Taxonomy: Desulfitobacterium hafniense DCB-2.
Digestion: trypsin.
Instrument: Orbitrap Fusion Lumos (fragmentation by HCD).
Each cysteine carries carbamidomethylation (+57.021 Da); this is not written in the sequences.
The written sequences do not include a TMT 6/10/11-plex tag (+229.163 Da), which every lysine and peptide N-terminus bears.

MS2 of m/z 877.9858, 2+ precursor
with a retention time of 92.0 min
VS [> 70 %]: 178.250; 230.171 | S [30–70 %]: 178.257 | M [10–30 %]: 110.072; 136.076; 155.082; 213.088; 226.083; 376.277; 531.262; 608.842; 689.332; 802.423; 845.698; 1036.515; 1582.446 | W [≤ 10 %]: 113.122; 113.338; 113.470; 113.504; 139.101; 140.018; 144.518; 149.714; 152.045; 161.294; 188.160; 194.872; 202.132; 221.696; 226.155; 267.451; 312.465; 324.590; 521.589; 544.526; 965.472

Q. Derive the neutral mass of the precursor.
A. Using (m/z − 1.00728) × 2, the mass is 1753.957 Da.

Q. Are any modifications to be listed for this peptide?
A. No, there is none to report.

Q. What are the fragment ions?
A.
376.28	y1 +K
531.26	b3 +EGD
689.33	b5 +SA
802.42	b6 +L
965.47	b7 +Y
1036.52	b8 +A
136.08	immonium Y
230.17	intact tag

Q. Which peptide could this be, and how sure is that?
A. EGDSALYALTEK
Estimated probability: 0.99